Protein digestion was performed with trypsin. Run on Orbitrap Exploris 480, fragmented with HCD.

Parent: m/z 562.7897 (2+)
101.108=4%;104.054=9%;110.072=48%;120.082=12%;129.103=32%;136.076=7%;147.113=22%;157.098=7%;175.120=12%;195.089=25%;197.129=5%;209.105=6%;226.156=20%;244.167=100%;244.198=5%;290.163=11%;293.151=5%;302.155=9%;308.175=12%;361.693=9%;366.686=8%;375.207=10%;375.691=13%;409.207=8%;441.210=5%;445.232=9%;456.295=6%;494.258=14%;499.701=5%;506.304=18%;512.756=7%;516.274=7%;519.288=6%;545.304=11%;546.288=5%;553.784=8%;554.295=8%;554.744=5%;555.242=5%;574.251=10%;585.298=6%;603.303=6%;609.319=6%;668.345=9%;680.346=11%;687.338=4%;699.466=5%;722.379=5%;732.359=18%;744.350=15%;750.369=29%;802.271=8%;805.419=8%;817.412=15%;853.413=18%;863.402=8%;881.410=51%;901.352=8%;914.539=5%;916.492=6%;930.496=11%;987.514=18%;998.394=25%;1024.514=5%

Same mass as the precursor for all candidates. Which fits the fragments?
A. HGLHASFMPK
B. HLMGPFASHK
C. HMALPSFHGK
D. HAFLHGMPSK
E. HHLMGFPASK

A, i.e. HGLHASFMPK. Matched b and y ion counts: 19 for A, 3 for B, 3 for C, 4 for D and 3 for E.

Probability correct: 0.99
Interpreted peaks: 147.113 is y(1)+, 244.167 is y(2)+, 375.207 is y(3)+, 680.346 is y(6)+, 817.412 is y(7)+, 409.207 is y(7)++, 930.496 is y(8)+, 987.514 is y(9)+, 494.258 is y(9)++, 195.089 is b(2)+, 308.175 is b(3)+, 445.232 is b(4)+, 516.274 is b(5)+, 603.303 is b(6)+, 302.155 is b(6)++, 750.369 is b(7)+, 375.691 is b(7)++, 881.410 is b(8)+, 441.210 is b(8)++, 129.103 is y(1)-H2O+, 226.156 is y(2)-H2O+, 290.163 is b(3)-H2O+, 585.298 is b(6)-H2O+, 293.151 is b(6)-H2O++, 732.359 is b(7)-H2O+, 366.686 is b(7)-H2O++, 863.402 is b(8)-H2O+, 722.379 is a(7)+, 853.413 is a(8)+, 553.784 is prec-H2O++, 209.105 is int(HA), 101.108 is immonium K, 104.054 is immonium M, 110.072 is immonium H, 120.082 is immonium F